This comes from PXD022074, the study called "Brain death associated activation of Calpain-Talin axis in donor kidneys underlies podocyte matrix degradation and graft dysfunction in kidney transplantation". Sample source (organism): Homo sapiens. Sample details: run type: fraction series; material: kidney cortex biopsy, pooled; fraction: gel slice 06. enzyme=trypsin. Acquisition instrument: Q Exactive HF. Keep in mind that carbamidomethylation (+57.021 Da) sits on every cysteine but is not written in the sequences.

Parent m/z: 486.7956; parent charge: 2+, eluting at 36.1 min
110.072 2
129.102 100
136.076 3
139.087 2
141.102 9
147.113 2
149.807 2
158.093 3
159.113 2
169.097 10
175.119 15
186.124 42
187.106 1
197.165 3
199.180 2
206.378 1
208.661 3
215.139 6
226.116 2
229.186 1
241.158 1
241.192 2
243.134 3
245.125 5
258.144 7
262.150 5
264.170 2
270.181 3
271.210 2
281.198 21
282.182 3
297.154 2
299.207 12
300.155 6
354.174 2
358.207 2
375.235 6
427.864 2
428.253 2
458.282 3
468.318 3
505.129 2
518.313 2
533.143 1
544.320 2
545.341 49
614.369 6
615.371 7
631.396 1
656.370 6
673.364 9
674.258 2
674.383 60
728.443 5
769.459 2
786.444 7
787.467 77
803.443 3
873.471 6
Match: GKLEGLLSR
Confidence in the match: 0.99
Formula: C42H77N13O13 | Precursor error: +0.3 ppm | Share of listed intensity explained: 62% | Backbone bonds with an ion: 7 of 8 | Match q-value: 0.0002 | Species: Homo sapiens | Measured neutral mass: 971.577 Da
Fragment annotation:
110.072 2 ?
129.102 100 ?
136.076 3 ?
139.087 2 ?
141.102 9 ?
147.113 2 ?
149.807 2 ?
158.093 3 y1-NH3
159.113 2 ?
169.097 10 b2-NH3
175.119 15 y1
186.124 42 b2
187.106 1 ?
197.165 3 ?
199.180 2 ?
206.378 1 ?
208.661 3 ?
215.139 6 LE-CO internal
226.116 2 ?
229.186 1 ?
241.158 1 ?
241.192 2 ?
243.134 3 LE internal
245.125 5 y2-NH3
258.144 7 ?
262.150 5 y2
264.170 2 y5-H2O++
270.181 3 ?
271.210 2 a3
281.198 21 b3-H2O
282.182 3 b3-NH3
297.154 2 ?
299.207 12 b3
300.155 6 LEG internal
354.174 2 ?
358.207 2 y3-NH3
375.235 6 y3
427.864 2 ?
428.253 2 b4
458.282 3 y8++
468.318 3 ?
505.129 2 ?
518.313 2 ?
533.143 1 ?
544.320 2 ?
545.341 49 y5
614.369 6 ?
615.371 7 ?
631.396 1 ?
656.370 6 y6-H2O
673.364 9 ?
674.258 2 ?
674.383 60 y6
728.443 5 ?
769.459 2 y7-H2O
786.444 7 ?
787.467 77 y7
803.443 3 ?
873.471 6 ?